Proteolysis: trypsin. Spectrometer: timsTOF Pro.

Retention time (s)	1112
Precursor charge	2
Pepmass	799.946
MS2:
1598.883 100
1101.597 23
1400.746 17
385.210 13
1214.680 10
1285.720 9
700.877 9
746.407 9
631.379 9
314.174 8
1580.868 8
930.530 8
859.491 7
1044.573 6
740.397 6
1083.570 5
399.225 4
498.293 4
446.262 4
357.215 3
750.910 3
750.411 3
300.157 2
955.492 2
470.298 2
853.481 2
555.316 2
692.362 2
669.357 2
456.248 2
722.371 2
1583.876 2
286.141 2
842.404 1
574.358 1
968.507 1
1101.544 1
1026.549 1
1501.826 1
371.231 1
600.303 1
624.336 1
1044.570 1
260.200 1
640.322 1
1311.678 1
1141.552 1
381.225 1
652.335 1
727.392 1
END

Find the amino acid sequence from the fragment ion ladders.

For the precursor at m/z 799.946 in charge state 2+, the neutral mass is 1597.877 Da.

Take water plus a proton (19.018) as the start and read the y series from the C-terminus:
y2 260.200: +241.182 = a gap (could be K + L/I, in either order)
y(n) 446.262: +186.062 = a gap (could be W, or A + D, or E + G, in either order)
y(n) 574.358: +128.096 = K
y(n) 631.379: +57.021 = G
y(n) 746.407: +115.028 = D
y(n) 859.491: +113.084 = L/I
y(n) 930.530: +71.039 = A
y(n) 1044.570: +114.040 = N
y(n) 1101.597: +57.027 = G
y(n) 1214.680: +113.083 = L/I
y(n) 1285.720: +71.040 = A
y(n) 1400.746: +115.026 = D
Remainder from the last y ion to MH+: 198.14 = a mass that would fit V + V

The b-ion series, read from the N-terminus, with a start of 1.007 (one proton):
b(n) 314.174: +313.167 = a stretch of undetermined residues
b(n) 385.210: +71.036 = A
b(n) 498.293: +113.083 = L/I
b(n) 555.316: +57.023 = G
b(n) 669.357: +114.041 = N
b(n) 740.397: +71.040 = A
b(n) 853.481: +113.084 = L/I
b(n) 968.507: +115.026 = D

That gives [198.14]DALGNALDGK[186.062][241.182]; these steps do not settle the rest. Leu and Ile weigh the same, so both are written L.

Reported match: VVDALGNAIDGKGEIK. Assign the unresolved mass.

- VV: calculated 198.137, observed 198.14
- GE: calculated 186.064, observed 186.062
- IK: calculated 241.179, observed 241.182
The whole peptide comes to 1597.868 Da, against 1597.877 measured.

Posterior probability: 99%
Matched peaks: 260.20 = y2, 286.14 = int. VDA, 300.16 = int. DAL, 314.17 = b3, 357.22 = a4, 371.23 = y3-18, 385.21 = b4, 399.23 = int. VDAL, 446.26 = y4, 470.30 = a5, 498.29 = b5, 555.32 = b6, 574.36 = y5, 631.38 = y6, 652.34 = b7-17, 669.36 = b7, 692.36 = y14-17^2+, 700.88 = y14^2+, 740.40 = b8, 746.41 = y7, 750.41 = y15^2+, 750.91 = y15^2+ 13C, 853.48 = b9, 859.49 = y8, 930.53 = y9, 968.51 = b10, 1044.57 = y10, 1101.60 = y11, 1214.68 = y12, 1285.72 = y13, 1400.75 = y14, 1598.88 = p